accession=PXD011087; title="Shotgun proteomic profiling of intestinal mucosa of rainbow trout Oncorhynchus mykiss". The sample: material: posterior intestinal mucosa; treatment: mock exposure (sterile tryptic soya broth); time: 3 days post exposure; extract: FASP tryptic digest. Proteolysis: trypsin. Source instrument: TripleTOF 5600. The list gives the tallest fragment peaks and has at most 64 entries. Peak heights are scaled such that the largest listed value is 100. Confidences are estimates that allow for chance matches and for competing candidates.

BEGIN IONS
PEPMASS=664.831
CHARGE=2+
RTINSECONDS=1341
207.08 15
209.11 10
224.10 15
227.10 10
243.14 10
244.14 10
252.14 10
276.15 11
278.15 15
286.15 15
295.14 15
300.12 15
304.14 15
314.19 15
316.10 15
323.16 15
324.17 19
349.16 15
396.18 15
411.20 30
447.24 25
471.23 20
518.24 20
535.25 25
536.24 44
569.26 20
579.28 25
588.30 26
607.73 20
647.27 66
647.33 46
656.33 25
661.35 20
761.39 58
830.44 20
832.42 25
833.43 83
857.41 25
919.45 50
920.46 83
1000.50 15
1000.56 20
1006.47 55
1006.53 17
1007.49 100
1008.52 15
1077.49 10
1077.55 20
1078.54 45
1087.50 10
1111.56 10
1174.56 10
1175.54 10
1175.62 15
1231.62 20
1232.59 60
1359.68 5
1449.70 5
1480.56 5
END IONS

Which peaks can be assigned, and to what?
y5 at 447.24, y8 +TNV at 761.39, y9 +A at 832.42, y10 +S at 919.45, y11 +S at 1006.47, y12 +A at 1077.55, y13 +P at 1174.56, y14 +G at 1231.62, b3 +PGP at 252.14, y2-18 at 244.14, y13-17^2 at 579.28

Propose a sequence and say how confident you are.
PGPASSATNVGAGSR - 0.99

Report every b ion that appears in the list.
b3.

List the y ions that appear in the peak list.
y5, y8, y9, y10, y11, y12, y13 and y14.